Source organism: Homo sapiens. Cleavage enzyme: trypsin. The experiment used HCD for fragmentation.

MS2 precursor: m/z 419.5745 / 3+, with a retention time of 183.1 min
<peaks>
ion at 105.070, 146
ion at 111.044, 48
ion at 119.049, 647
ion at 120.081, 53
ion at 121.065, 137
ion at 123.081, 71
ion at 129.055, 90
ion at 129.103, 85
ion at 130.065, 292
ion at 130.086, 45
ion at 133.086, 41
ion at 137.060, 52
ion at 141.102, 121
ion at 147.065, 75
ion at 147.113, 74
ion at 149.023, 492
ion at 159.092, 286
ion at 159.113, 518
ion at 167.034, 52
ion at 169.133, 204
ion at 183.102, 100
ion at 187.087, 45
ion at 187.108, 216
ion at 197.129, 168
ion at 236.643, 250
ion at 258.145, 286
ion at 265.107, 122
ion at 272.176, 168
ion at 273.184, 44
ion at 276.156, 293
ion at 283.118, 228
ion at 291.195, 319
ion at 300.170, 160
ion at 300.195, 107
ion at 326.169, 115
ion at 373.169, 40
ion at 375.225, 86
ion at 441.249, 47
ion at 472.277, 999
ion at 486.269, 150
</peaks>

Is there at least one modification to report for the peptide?
No, none to report.

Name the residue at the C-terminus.
That is lysine (K).

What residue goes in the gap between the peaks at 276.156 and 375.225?
A residue mass of 99.068, that of valine (V), matches the observed gap of 99.069.

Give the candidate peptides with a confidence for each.
  SVLWWLPVEK | 0.99

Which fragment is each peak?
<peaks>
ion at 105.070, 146 unknown
ion at 111.044, 48 unknown
ion at 119.049, 647 unknown
ion at 120.081, 53 unknown
ion at 121.065, 137 unknown
ion at 123.081, 71 unknown
ion at 129.055, 90 unknown
ion at 129.103, 85 y1-H2O
ion at 130.065, 292 unknown
ion at 130.086, 45 y1-NH3
ion at 133.086, 41 unknown
ion at 137.060, 52 unknown
ion at 141.102, 121 unknown
ion at 147.065, 75 unknown
ion at 147.113, 74 y1
ion at 149.023, 492 unknown
ion at 159.092, 286 immonium W
ion at 159.113, 518 a2
ion at 167.034, 52 unknown
ion at 169.133, 204 int. PV-CO
ion at 183.102, 100 unknown
ion at 187.087, 45 unknown
ion at 187.108, 216 b2
ion at 197.129, 168 int. PV
ion at 236.643, 250 y4 2+
ion at 258.145, 286 y2-H2O
ion at 265.107, 122 unknown
ion at 272.176, 168 int. LW-CO
ion at 273.184, 44 unknown
ion at 276.156, 293 y2
ion at 283.118, 228 unknown
ion at 291.195, 319 unknown
ion at 300.170, 160 int. LW
ion at 300.195, 107 b3
ion at 326.169, 115 unknown
ion at 373.169, 40 int. WW
ion at 375.225, 86 y3
ion at 441.249, 47 unknown
ion at 472.277, 999 y4
ion at 486.269, 150 b4
</peaks>

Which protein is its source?
Inactive C-alpha-formylglycine-generating enzyme 2 (SUMF2, Q8NBJ7), residues 114 to 123.